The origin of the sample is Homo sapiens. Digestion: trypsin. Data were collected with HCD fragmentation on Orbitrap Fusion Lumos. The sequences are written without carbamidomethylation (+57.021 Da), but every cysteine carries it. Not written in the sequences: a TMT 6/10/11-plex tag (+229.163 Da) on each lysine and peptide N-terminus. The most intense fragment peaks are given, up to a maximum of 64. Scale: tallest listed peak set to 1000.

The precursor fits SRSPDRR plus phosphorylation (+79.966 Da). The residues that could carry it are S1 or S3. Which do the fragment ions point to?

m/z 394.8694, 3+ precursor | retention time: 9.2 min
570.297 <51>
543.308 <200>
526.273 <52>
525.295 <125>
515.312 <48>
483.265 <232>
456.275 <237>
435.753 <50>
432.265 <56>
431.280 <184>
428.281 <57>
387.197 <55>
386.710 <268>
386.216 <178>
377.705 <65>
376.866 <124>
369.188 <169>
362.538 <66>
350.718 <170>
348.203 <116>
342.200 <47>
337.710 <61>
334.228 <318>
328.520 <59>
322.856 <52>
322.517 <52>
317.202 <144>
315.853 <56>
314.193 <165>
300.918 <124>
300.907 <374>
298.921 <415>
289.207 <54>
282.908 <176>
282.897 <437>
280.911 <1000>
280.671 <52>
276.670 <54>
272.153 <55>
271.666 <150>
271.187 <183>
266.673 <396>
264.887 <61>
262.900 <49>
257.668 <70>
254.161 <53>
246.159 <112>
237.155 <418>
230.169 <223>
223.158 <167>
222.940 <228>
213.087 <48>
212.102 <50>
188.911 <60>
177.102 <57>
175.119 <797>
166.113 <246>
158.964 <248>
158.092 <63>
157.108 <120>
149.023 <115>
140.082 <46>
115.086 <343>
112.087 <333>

A modification at S3 accounts for b2^2 at 237.155 and b1 at 317.202, whereas one at S1 does not. Assigned site S3: SRS[Phospho]PDRR.

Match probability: 0.99
Marked peaks: 175.12 -> y1; 166.11 -> y2^2; 272.15 -> y4^2; 317.20 -> b1; 237.16 -> b2^2; 157.11 -> y1-H2O; 158.09 -> y1-NH3; 314.19 -> y2-NH3; 526.27 -> y4-NH3; 456.28 -> b2-NH3; 271.67 -> b3-H3PO4^2; 377.71 -> b5-H3PO4^2; 289.21 -> a1; 369.19 -> int. PDR; 112.09 -> imm. R-NH3; 230.17 -> tag ion